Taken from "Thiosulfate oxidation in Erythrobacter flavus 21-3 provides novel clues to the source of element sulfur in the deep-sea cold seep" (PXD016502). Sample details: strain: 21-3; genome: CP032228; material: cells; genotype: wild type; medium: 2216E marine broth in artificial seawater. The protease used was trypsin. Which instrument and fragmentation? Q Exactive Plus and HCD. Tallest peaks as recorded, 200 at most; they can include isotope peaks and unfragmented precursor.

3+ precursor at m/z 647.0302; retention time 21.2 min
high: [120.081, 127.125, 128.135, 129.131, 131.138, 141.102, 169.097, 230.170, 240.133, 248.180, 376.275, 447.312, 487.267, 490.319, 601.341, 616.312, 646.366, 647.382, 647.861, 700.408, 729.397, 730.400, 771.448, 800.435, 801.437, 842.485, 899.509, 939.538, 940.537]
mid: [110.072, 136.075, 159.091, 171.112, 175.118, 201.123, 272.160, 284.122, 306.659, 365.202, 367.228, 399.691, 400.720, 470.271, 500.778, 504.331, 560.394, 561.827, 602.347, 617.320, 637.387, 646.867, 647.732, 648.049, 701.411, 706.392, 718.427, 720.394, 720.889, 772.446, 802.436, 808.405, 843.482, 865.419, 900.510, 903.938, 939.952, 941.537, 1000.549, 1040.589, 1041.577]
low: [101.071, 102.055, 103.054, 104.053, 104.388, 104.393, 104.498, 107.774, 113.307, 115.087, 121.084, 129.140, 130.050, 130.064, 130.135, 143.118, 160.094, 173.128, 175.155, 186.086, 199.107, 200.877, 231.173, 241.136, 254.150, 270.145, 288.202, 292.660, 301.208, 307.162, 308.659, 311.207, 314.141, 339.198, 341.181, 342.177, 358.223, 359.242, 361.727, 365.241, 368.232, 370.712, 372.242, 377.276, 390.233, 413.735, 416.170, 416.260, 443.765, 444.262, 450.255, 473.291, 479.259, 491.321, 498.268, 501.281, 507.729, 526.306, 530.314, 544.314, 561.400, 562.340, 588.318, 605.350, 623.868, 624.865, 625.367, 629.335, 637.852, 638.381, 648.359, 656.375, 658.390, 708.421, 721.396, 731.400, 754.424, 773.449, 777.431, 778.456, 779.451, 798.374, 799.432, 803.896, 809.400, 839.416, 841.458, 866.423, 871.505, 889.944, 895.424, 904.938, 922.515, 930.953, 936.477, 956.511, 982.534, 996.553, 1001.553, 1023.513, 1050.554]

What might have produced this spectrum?
[TMT6plex]-AADELAVTPAAVGQQIR (0.99)

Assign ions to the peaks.
  101.07 imm. Q
  102.06 imm. E
  127.13 tag reporter
  128.14 tag reporter
  129.13 tag reporter
  129.14 tag reporter
  130.14 tag reporter
  131.14 tag reporter
  141.10 internal PA-CO
  143.12 internal AV-CO
  169.10 internal PA
  171.11 internal AV
  173.13 internal VT-CO
  175.12 y1
  186.09 internal GQ
  199.11 internal TP
  201.12 internal VT
  230.17 whole tag
  231.17 whole tag isotope
  240.13 internal PAA
  241.14 internal PAA isotope
  254.15 internal AVT-H2O
  270.15 internal TPA
  272.16 internal AVT
  288.20 y2
  292.66 y5-NH3++
  301.21 b1
  341.18 internal TPAA
  372.24 b2
  416.26 y3
  470.27 y9++
  487.27 b3
  526.31 y4-H2O
  544.31 y4
  588.32 a4
  601.34 y5
  602.35 y5 isotope
  616.31 b4
  617.32 b4 isotope
  700.41 y6
  701.41 y6 isotope
  729.40 b5
  730.40 b5 isotope
  731.40 b5 2nd isotope
  754.42 y7-NH3
  771.45 y7
  772.45 y7 isotope
  773.45 y7 2nd isotope
  800.44 b6
  801.44 b6 isotope
  802.44 b6 2nd isotope
  842.49 y8
  843.48 y8 isotope
  871.51 a7
  899.51 b7
  900.51 b7 isotope
  922.52 y9-NH3
  939.54 y9
  940.54 y9 isotope
  941.54 y9 2nd isotope
  982.53 b8-H2O
  1000.55 b8
  1001.55 b8 isotope
  1040.59 y10

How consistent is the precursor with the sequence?
The mass error is -2.6 ppm, as the calculated m/z is 647.0319.

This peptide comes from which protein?
LysR family transcriptional regulator (EKJ_21420, A0A3T1CJV4), residues 26 to 42 (not unique: other genes encoding it, 1).